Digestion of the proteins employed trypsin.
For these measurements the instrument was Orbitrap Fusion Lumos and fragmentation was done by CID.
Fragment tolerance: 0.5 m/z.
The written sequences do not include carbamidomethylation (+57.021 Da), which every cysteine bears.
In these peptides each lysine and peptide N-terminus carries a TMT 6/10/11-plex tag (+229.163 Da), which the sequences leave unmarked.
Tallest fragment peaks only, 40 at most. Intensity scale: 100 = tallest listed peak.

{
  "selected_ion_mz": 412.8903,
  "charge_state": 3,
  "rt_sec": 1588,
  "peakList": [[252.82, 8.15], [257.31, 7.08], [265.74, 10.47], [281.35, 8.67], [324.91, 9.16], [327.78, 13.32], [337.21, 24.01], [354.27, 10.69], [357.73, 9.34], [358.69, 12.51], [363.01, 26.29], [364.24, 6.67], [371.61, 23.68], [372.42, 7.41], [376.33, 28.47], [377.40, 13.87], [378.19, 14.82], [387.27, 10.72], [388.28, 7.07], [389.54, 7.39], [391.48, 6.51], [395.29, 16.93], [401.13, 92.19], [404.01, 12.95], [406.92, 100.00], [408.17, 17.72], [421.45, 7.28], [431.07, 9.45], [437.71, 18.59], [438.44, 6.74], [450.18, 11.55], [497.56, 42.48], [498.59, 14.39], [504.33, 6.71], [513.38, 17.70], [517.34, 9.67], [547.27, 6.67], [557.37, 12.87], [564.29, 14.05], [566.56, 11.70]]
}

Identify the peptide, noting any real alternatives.
1. LVACNSTSR (0.98)

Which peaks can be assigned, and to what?
337.21 b4²⁺; 363.01 y3 or y6²⁺; 406.92 prec-H2O³⁺; 437.71 b6²⁺; 450.18 y4; 513.38 b3; 547.27 y5-NH3; 564.29 y5

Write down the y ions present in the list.
y4 and y5.

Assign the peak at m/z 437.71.
m/z 437.71 is labelled b6²⁺, which refers to the first 6 residues (LVACNS), charge 2+.